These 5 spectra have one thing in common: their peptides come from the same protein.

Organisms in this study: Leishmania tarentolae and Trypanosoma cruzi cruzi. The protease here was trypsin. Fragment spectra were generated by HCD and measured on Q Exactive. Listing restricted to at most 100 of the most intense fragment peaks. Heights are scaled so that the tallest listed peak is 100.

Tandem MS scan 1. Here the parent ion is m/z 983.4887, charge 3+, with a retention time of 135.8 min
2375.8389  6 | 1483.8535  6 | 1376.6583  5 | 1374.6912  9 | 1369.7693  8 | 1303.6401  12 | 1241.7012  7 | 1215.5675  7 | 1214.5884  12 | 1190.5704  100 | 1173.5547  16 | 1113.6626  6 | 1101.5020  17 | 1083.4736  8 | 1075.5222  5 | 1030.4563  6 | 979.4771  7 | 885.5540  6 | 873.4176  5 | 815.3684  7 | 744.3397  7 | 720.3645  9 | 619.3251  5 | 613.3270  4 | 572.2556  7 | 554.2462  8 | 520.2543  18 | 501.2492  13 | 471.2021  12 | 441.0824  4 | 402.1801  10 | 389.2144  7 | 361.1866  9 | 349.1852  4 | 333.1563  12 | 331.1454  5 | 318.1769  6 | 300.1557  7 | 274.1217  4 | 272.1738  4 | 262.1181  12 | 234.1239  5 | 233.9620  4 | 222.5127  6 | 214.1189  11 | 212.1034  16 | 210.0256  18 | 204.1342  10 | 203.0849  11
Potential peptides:
1. AMAQVDQAGTGAIVNFAIPNMQTVMANGK - 0.99
Fragment assignments: b2 203.0849; y2 204.1342; PN internal 212.1034; VN internal 214.1189; NF-CO internal 234.1239; NF internal 262.1181; b3 274.1217; y3 318.1769; MAQ internal 331.1454; NFA internal 333.1563; VNF internal 361.1866; y4 389.2144; b4 402.1801; PNMQ internal 471.2021; b5 501.2492; y5 520.2543; y6 619.3251; y7 720.3645; b7 744.3397; b8 815.3684; y9 979.4771; b11 1030.4563; y10-H2O 1075.5222; b12-H2O 1083.4736; b12 1101.5020; y11-NH3 1173.5547; y11 1190.5704; b13 1214.5884; y12 1303.6401; y13 1374.6912

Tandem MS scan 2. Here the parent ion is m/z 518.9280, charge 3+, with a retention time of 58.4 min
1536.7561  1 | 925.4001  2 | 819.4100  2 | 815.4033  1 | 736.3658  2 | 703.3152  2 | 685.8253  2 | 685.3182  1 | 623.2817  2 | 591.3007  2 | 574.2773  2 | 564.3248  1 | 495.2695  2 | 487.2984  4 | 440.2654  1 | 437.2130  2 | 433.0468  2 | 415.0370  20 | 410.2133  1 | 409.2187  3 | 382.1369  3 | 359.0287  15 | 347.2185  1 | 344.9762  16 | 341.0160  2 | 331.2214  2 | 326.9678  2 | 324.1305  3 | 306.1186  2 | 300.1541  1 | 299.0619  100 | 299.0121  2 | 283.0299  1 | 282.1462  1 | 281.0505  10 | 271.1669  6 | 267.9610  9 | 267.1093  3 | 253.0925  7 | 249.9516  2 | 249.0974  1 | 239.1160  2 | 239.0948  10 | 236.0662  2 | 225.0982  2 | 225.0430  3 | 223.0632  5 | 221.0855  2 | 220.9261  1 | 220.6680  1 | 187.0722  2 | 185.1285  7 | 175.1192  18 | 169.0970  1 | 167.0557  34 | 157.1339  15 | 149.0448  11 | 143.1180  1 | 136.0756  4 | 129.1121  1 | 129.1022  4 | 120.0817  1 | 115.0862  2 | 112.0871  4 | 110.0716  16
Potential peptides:
1. LADHEGIVEMERR - 0.99
Fragment assignments: immonium H 110.0716; immonium R-NH3 112.0871; immonium R 129.1121; a2 157.1339; y1 175.1192; b2 185.1285; b3-H2O 282.1462; b3 300.1541; ADH internal 324.1305; y2 331.2214; DHE internal 382.1369; b8-H2O(2+) 409.2187; y6(2+) 410.2133; b4 437.2130; y8(2+) 495.2695; y4-NH3 574.2773; y4 591.3007; b6 623.2817; y11(2+) 685.8253; y5-NH3 703.3152; b7 736.3658; y6 819.4100

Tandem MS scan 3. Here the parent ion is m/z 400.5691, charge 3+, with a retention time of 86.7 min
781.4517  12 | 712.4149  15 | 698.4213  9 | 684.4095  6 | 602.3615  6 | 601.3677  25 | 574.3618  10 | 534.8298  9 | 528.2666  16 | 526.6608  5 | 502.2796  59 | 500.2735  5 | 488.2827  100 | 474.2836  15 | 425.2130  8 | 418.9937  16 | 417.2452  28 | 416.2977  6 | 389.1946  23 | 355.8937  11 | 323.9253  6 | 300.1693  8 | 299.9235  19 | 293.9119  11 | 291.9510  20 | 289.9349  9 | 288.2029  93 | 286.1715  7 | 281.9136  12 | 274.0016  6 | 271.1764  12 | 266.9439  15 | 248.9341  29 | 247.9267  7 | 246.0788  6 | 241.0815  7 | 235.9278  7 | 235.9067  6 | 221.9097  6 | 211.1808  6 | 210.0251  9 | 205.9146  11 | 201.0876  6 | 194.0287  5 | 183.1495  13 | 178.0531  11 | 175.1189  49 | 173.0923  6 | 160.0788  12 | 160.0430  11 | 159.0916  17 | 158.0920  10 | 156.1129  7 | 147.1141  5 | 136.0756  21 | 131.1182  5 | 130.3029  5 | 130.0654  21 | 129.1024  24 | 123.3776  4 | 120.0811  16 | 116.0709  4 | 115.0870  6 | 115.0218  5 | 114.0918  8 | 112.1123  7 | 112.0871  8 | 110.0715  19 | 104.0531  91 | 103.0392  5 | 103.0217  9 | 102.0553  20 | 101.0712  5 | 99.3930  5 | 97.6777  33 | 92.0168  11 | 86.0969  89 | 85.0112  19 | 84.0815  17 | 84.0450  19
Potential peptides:
1. MTRLPLAELR - 0.99
Fragment assignments: immonium E-H2O 84.0450; immonium L/I 86.0969; immonium E 102.0553; immonium M 104.0531; immonium R-NH3 112.0871; y1-NH3 158.0920; AE-CO internal 173.0923; y1 175.1189; AE internal 201.0876; y2-NH3 271.1764; y2 288.2029; b5(2+) 300.1693; b3 389.1946; y3 417.2452; a4 474.2836; y4 488.2827; b4 502.2796; y9(2+) 534.8298; y5 601.3677; y6 698.4213; b6 712.4149

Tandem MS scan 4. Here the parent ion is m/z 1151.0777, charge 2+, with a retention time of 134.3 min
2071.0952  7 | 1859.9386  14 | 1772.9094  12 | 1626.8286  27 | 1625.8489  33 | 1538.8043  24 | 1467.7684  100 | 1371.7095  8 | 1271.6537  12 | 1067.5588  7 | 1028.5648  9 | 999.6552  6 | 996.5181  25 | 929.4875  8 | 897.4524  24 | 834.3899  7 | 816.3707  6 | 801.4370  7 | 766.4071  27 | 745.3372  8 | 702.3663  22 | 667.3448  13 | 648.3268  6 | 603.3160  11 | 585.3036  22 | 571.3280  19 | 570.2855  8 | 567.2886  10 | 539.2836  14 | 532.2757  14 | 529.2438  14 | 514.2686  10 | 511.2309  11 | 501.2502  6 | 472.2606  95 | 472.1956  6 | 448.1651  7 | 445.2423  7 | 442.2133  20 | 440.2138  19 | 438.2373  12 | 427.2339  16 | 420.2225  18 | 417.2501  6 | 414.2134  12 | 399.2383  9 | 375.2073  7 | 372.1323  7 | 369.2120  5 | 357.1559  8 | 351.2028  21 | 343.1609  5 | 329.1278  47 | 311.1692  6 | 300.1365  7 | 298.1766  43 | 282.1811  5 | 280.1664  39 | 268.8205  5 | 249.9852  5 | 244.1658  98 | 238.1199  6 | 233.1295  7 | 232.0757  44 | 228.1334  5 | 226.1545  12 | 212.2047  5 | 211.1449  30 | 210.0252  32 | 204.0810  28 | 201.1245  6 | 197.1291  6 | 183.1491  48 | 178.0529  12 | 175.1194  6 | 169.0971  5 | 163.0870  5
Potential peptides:
1. C(+57.02)APLSFSAPVNEVQVMVPMPK - 0.99
Fragment assignments: AP internal 169.0971; PL-CO internal 183.1491; PV internal 197.1291; LS internal 201.1245; a2 204.0810; PL internal 211.1449; y2-H2O 226.1545; VQ internal 228.1334; b2 232.0757; y2 244.1658; PLS-H2O internal 280.1664; APL internal 282.1811; PLS internal 298.1766; PVN internal 311.1692; b3 329.1278; VNE internal 343.1609; APLS internal 369.2120; y3 375.2073; PVNE internal 440.2138; b4 442.2133; PLSF internal 445.2423; y4 472.2606; a5 501.2502; b5-H2O 511.2309; b5 529.2438; PLSFS internal 532.2757; PVNEV internal 539.2836; y5 571.3280; PLSFSA internal 603.3160; PVNEVQ internal 667.3448; y6 702.3663; b7-H2O 745.3372; y7 801.4370; b8-H2O 816.3707; b8 834.3899; y8 929.4875; y9 1028.5648; y11 1271.6537; y13 1467.7684; y14 1538.8043; y15 1625.8489; y16 1772.9094; y17 1859.9386

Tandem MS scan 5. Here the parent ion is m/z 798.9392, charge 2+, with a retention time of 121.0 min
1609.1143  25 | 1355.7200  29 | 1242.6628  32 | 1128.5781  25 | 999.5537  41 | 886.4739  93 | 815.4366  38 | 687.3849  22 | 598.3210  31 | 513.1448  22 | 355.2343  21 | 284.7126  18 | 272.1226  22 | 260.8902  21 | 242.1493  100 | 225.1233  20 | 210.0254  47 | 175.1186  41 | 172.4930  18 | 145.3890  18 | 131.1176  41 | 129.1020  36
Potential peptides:
1. LQLNEIAQAEAAAVR - 0.99
Fragment assignments: y1 175.1186; b2-NH3 225.1233; b2 242.1493; AEA internal 272.1226; b3 355.2343; b5 598.3210; y7 687.3849; y8 815.4366; y9 886.4739; y10 999.5537; y12 1242.6628; y13 1355.7200

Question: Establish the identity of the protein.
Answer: DUF4139 domain-containing protein (LtaPh_2922300, A0A640KLL7, Leishmania tarentolae).

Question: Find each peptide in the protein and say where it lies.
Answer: CAPLSFSAPVNEVQVMVPMPK (42-62), LQLNEIAQAEAAAVR (154-168), AMAQVDQAGTGAIVNFAIPNMQTVMANGK (397-425), MTRLPLAELR (426-435), LADHEGIVEMERR (602-614).

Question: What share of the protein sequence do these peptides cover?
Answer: 14% coverage, from 88 of 640 residues.